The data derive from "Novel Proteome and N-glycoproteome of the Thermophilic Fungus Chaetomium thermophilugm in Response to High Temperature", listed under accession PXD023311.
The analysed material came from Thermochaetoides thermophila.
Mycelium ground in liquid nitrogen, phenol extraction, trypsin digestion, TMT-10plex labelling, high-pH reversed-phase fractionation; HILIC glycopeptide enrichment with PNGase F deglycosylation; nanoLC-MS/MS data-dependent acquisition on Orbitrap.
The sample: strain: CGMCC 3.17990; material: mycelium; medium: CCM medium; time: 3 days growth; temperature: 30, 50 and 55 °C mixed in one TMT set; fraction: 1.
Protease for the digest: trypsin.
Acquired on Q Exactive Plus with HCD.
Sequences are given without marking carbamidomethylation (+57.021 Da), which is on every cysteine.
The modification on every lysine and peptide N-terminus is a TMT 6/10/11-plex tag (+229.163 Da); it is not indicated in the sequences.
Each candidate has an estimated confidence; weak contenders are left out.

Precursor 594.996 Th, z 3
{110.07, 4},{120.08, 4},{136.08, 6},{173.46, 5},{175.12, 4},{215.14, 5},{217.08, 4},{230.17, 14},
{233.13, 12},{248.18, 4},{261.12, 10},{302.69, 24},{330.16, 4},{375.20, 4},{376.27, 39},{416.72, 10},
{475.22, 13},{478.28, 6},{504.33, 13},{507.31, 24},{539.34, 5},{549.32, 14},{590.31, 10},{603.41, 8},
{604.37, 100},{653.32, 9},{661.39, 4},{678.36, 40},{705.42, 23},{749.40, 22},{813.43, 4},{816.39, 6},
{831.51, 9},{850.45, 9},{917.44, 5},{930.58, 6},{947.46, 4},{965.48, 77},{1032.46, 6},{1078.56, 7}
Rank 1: TFAEATDITPMK (confidence 0.99)
PTMs: only the fixed ones | Molecular formula: C74[13C]8H133N15[15N]2O24S | Backbone bonds with an ion: 10 of 11 | Species: Chaetomium thermophilum | Measured neutral mass: 1781.966 Da | Cleavage: one end was not made by the enzyme | Order taken from the database: T1-F2
Annotation: 376.27: y1; 507.31: y2; 604.37: y3; 302.69: y3(2+); 705.42: y4; 478.28: b2; 549.32: b3; 678.36: b4; 749.40: b5; 850.45: b6; 965.48: b7; 1078.56: b8; 947.46: b7-H2O; 215.14: internal-IT; 217.08: internal-TD; 330.16: internal-TDI; 120.08: Imm-F; 230.17: whole tag